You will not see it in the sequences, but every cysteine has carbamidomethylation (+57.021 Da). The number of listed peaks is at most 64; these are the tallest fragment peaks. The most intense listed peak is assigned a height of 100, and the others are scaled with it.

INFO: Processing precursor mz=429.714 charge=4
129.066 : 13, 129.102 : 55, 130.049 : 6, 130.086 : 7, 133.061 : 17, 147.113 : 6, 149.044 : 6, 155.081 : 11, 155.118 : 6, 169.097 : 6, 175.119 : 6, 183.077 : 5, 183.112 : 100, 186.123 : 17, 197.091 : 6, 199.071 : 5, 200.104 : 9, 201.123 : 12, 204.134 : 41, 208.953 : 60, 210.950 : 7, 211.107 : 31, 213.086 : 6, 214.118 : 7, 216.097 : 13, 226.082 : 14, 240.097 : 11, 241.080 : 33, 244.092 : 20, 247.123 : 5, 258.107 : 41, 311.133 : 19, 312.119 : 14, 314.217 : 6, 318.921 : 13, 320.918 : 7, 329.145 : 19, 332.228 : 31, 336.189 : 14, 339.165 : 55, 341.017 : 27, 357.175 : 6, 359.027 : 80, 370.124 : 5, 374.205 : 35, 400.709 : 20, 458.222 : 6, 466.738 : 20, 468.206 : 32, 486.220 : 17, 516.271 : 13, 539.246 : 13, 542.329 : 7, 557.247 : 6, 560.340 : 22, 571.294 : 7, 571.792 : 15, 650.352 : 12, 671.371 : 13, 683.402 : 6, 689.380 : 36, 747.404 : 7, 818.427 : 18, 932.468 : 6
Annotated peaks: 147.11 (y1), 204.13 (y2), 332.23 (y3), 560.34 (y5), 689.38 (y6), 818.43 (y7), 932.47 (y8), 466.74 (y8^2), 516.27 (y9^2), 357.18 (b3), 486.22 (b4), 129.10 (y1-H2O), 130.09 (y1-NH3), 186.12 (y2-H2O), 314.22 (y3-H2O), 542.33 (y5-H2O), 671.37 (y6-H2O), 336.19 (y6-H2O^2), 400.71 (y7-H2O^2), 458.22 (y8-NH3^2), 571.29 (y10-H2O^2), 571.79 (y10-NH3^2), 211.11 (b2-H2O), 339.17 (b3-H2O), 468.21 (b4-H2O), 539.25 (b5-H2O), 201.12 (a2), 311.13 (QEA-H2O internal), 329.15 (QEA internal)
Sequence: EVQEAQVNEEEVKGK
Probability: 0.98
Modifications: none; Share of listed intensity explained: 47%; Protein: Ras association domain-containing protein 8 (RASSF8, Q8NHQ8); Location: 280-294; Species: Homo sapiens; Precursor neutral mass: 1714.827 Da; Residues the ladder does not order: E1-Q3, A5-Q6, E11-V12

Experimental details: The biological source of the sample is Homo sapiens. The proteins had been digested by trypsin. Fragmentation | HCD.